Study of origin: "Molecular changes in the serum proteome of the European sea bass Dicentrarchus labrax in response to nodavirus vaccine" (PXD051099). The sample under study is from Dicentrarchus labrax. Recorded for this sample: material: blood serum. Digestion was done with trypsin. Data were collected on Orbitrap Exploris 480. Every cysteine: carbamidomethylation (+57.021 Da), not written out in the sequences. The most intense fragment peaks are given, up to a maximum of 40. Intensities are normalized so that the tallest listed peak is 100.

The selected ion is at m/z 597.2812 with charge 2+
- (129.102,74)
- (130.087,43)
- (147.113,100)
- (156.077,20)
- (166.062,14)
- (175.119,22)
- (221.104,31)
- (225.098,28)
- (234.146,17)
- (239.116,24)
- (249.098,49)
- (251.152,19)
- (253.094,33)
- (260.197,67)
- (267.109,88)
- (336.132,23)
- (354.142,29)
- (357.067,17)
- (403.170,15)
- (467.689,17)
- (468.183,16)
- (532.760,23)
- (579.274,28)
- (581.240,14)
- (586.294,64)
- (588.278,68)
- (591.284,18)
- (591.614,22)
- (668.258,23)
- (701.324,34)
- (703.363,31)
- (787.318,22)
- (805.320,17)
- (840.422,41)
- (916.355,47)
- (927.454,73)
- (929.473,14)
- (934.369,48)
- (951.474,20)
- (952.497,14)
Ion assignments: 147.113 (y1 +K), 260.197 (y2 +I), 703.363 (y6), 840.422 (y7 +H), 927.454 (y8 +S), 532.760 (y9^2+ +H), 267.109 (b2 +EH), 354.142 (b3 +S), 805.320 (b7), 934.369 (b8 +E), 467.689 (b8^2+), 129.102 (y1-H2O), 130.087 (y1-NH3), 249.098 (b2-H2O), 336.132 (b3-H2O), 787.318 (b7-H2O), 916.355 (b8-H2O), 239.116 (a2), 588.278 (p-H2O^2+), 225.098 (int(HS)), 253.094 (int(HD)), 468.183 (int(SHDQ))
Peptide matches:
#1 EHSHDQAEIK [99%]
Matched intensity: 70%
Backbone bonds with an ion: 7 of 9
From protein: B30.2/SPRY domain-containing protein (si:ch211-14a17.10, A0A8P4GA14)
Residues: 683-692
Cleavage: one end was not made by the enzyme